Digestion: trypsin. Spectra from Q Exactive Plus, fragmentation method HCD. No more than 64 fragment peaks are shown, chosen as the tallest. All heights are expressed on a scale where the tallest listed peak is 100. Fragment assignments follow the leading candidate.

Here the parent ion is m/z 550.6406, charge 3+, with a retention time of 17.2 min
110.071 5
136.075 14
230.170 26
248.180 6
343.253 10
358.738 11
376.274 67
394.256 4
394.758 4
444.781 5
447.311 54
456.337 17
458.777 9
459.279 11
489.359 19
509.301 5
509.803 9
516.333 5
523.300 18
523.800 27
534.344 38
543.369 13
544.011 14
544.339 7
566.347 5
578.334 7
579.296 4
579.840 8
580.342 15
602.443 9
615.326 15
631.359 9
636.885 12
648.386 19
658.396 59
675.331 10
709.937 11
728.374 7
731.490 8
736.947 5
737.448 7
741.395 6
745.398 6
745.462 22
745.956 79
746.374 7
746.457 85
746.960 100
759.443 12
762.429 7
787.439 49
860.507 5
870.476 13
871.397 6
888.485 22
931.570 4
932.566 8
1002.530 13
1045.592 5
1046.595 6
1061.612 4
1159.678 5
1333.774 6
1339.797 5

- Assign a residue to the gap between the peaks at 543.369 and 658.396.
  It works out to 115.027, which fits aspartate (D) (residue mass 115.027).

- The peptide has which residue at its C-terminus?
  Lysine (K)

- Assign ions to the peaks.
  376.274 → y1 +K[TMT6plex]
447.311 → y2 +A
534.344 → y3 +S
648.386 → y4 +N
762.429 → y5 +N
343.253 → b1 +[TMT6plex]-L
456.337 → b2 +L
543.369 → b3 +S
658.396 → b4 +D
787.439 → b5 +E
888.485 → b6 +T
1002.530 → b7 +N
516.333 → y3-H2O
631.359 → y4-NH3
745.398 → y5-NH3
870.476 → b6-H2O
759.443 → a5
230.170 → cleaved tag

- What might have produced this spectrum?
  [TMT6plex]-LLSDETNNSAK[TMT6plex], very high, 99%

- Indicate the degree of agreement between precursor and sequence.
  We calculate m/z 550.6419, so the error is -2.3 ppm.

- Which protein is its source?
  ER membrane protein complex subunit 2 (CTHT_0066700, G0SGK9, Chaetomium thermophilum), residues 249 to 259.

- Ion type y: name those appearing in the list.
  y1, y2, y3, y4 and y5.